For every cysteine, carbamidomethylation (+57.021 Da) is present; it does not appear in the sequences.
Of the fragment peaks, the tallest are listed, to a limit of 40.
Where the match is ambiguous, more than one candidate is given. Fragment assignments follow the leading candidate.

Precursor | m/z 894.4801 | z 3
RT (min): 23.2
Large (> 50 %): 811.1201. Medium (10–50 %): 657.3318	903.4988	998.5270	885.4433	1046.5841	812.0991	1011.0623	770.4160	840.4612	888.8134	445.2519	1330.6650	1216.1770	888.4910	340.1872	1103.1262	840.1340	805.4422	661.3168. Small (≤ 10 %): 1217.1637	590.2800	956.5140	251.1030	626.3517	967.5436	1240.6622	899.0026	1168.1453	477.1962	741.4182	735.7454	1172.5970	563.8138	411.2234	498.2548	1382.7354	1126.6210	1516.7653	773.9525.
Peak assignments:
y4	445.2519
y6 +PD	657.3318
y7 +L	770.4160
y8 +D	885.4433
y9 +L	998.5270
y10 +K	1126.6210
y10²⁺	563.8138
y11 +N	1240.6622
y13 +AA	1382.7354
y17²⁺	903.4988
y18²⁺ +K	967.5436
y19²⁺ +S	1011.0623
y20²⁺ +A	1046.5841
y21²⁺ +L	1103.1262
y23²⁺ +PE	1216.1770
y23³⁺	811.1201
b2 +YS	251.1030
b4 +PE	477.1962
b5 +L	590.2800
b6 +A	661.3168
b17²⁺	899.0026
b18²⁺ +D	956.5140
p-NH3³⁺	888.8134
int PEL	340.1872
int PELA	411.2234
int PELAS	498.2548
int PELASK	626.3517
What it could be: {"YSPELASKPQVVAANKLDLPDAQAR": "99%"}
Modifications: none
Calculated monoisotopic mass: 2680.4184 Da
Mass error: +0.0 ppm
Share of listed intensity explained: 78%
Bond coverage: 14 of 24
Taxon: Myxococcus xanthus
Precursor neutral mass: 2680.418 Da
Stretches of unproven order: Y1-S2, P3-E4, P9-V12, P20-D21, A22-R25

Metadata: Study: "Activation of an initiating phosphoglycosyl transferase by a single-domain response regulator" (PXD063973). Derived from Myxococcus xanthus DK 1622. Conditions of this sample: strain: DK1622 background; material: cells. Cleaved with trypsin. Run on Orbitrap Exploris 480, fragmented with HCD.